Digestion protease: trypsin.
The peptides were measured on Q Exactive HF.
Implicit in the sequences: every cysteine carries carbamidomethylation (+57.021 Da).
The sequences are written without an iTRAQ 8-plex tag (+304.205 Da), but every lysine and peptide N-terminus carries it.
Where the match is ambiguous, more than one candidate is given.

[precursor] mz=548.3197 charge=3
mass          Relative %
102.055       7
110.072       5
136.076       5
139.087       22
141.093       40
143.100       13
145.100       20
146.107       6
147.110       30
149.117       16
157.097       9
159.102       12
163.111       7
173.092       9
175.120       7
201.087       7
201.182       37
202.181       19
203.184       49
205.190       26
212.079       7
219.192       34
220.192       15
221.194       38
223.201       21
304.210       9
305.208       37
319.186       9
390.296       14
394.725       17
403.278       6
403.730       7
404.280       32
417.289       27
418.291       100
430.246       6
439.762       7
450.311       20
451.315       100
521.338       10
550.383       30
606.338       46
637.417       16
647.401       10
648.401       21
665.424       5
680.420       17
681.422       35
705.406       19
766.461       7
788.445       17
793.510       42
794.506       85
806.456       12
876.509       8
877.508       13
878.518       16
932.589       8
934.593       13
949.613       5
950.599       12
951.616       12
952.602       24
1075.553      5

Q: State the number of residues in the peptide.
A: 10 residues in total.

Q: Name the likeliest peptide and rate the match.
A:
#1 VSDVTAESVK (confidence 99%)

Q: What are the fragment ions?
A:
102.055: immonium E
404.280: b1
451.315: y1
550.383: y2
606.338: b3
637.417: y3
705.406: b4
766.461: y4
788.445: b5-H2O
806.456: b5
1075.553: b8-H2O

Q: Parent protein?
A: Projectin (C7M84_009914, A0A423T5F8), residues 351 to 360.

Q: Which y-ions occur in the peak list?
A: y1, y2, y3 and y4.

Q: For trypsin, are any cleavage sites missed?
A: No, none.